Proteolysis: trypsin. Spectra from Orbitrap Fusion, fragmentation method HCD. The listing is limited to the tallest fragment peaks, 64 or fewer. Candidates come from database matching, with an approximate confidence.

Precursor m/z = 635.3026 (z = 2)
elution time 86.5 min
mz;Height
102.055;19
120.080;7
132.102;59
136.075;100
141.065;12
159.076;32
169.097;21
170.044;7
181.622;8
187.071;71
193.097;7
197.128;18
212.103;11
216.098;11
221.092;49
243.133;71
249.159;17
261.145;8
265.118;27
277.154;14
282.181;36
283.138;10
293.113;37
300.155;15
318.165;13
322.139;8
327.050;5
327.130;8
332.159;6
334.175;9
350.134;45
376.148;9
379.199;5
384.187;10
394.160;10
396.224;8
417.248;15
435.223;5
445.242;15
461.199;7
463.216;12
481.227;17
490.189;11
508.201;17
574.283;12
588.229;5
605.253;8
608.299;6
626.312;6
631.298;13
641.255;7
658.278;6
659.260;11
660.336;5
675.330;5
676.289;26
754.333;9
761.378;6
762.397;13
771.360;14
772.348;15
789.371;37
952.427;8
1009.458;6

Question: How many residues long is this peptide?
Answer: 11 amino acid residues.

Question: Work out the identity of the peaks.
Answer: 132.102 is y_1, 261.145 is y_2, 318.165 is y_3, 481.227 is y_4, 762.397 is y_7, 293.113 is b_2, 394.160 is b_3, 508.201 is b_4, 605.253 is b_5, 676.289 is b_6, 789.371 is b_7, 952.427 is b_8, 1009.458 is b_9, 243.133 is y_2-18, 300.155 is y_3-18, 463.216 is y_4-18, 376.148 is b_3-18, 490.189 is b_4-18, 588.229 is b_5-17, 658.278 is b_6-18, 659.260 is b_6-17, 771.360 is b_7-18, 772.348 is b_7-17, 265.118 is a_2, 761.378 is a_7, 159.076 is internal GE-28, 169.097 is internal PA, 187.071 is internal GE, 193.097 is internal YG-28, 212.103 is internal NP, 216.098 is internal TN, 221.092 is internal YG, 249.159 is internal LY-28, 277.154 is internal LY, 282.181 is internal PAL, 283.138 is internal NPA, 334.175 is internal LYG, 350.134 is internal YGE, 384.187 is internal TNPA, 396.224 is internal NPAL, 445.242 is internal PALY, 102.055 is imm(E), 136.075 is imm(Y)

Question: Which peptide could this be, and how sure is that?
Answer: YETNPALYGEL (high)